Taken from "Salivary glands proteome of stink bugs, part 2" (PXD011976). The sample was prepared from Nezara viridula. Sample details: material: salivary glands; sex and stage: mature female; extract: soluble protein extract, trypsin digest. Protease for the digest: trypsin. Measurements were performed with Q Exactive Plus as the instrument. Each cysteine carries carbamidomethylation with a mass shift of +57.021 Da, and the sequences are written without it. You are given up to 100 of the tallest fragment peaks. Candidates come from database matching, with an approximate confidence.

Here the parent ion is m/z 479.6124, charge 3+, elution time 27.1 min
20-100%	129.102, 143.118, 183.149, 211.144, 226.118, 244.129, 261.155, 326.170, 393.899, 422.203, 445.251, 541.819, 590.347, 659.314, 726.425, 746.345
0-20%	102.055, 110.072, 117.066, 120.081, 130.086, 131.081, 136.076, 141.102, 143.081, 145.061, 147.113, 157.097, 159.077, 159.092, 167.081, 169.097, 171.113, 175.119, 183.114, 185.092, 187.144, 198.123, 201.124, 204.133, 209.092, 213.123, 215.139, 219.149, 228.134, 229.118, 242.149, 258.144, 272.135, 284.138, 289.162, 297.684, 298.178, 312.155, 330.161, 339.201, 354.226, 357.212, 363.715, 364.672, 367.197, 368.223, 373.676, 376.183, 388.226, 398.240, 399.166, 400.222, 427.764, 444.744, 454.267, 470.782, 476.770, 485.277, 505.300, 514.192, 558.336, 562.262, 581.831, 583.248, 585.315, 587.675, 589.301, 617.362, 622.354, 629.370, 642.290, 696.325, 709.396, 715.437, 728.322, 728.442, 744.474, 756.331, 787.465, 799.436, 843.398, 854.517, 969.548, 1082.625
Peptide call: SGIPLDKPALGVNR (confidence 0.99)
Modified residues: none; Chemical formula: C63H109N19O19; Calculated monoisotopic mass: 1435.8147 Da; Precursor mass error: +0.5 ppm; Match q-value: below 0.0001; Protein: Thiolase N-terminal domain-containing protein (NEZAVI_LOCUS3093, A0A9P0GZU3); Residues: 79-92; Organism: Nezara viridula; Measured neutral mass: 1435.815 Da
Labelled peaks:
175.119 → y1
289.162 → y2
388.226 → y3
445.251 → y4
558.336 → y5
629.370 → y6
726.425 → y7
363.715 → y7++
854.517 → y8
427.764 → y8++
969.548 → y9
485.277 → y9++
1082.625 → y10
541.819 → y10++
590.347 → y11++
393.899 → y11+++
145.061 → b2
258.144 → b3
272.135 → y2-NH3
709.396 → y7-NH3
476.770 → y9-NH3++
581.831 → y11-NH3++
117.066 → a2
242.149 → internal-ALG
326.170 → internal-PLD
339.201 → internal-PALG
357.212 → internal-LDK
454.267 → internal-PLDK
622.354 → internal-PLDKPA
Likely also present: LPSPWDNK, 2+, precursor 478.75. Ions: y1 147.113, b2 211.144, y2 261.155, b3 298.178, y3 376.183, y4 562.262, y5 659.314, y6 746.345, y7 843.398